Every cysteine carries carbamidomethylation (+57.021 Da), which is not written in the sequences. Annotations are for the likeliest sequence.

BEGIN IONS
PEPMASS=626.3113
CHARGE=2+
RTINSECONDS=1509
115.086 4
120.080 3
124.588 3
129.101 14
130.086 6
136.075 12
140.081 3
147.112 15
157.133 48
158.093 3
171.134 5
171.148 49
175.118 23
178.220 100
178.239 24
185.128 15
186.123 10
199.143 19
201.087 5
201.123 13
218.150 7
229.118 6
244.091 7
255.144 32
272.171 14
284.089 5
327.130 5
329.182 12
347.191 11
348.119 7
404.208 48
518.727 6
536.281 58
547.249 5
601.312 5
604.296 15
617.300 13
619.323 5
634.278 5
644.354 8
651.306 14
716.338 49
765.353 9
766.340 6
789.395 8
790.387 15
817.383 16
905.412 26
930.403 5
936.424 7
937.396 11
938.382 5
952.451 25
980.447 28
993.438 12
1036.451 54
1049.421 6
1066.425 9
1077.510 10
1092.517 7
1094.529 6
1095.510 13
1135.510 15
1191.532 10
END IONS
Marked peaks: 136.075 -> Y immonium, 158.093 -> y1-NH3, 171.148 -> a2, 175.118 -> y1, 199.143 -> b2, 255.144 -> y2-NH3, 272.171 -> y2, 404.208 -> y6 2+, 518.727 -> y8-NH3 2+, 536.281 -> y4, 601.312 -> b5, 617.300 -> prec-H2O 2+, 634.278 -> y5-NH3, 651.306 -> y5, 716.338 -> b6, 789.395 -> y6-H2O, 790.387 -> y6-NH3, 817.383 -> b7, 905.412 -> y7-NH3, 952.451 -> a8, 980.447 -> b8, 1036.451 -> y8-NH3, 1077.510 -> b9, 1135.510 -> y9-NH3
What it could be:
- VVMDRDTYPR, probability 0.99
Formula: C53H86N16O17S; Monoisotopic mass: 1250.6078 Da; Explained intensity: 54%; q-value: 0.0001; Observed mass: 1250.608 Da

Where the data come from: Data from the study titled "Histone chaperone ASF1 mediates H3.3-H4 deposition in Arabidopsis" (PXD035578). organism=Arabidopsis thaliana. Conditions of this sample: strain: Col-0; method: IP-MS, 140 min gradient, Orbitrap. Peptides were produced with trypsin as the protease. Acquired with HCD fragmentation.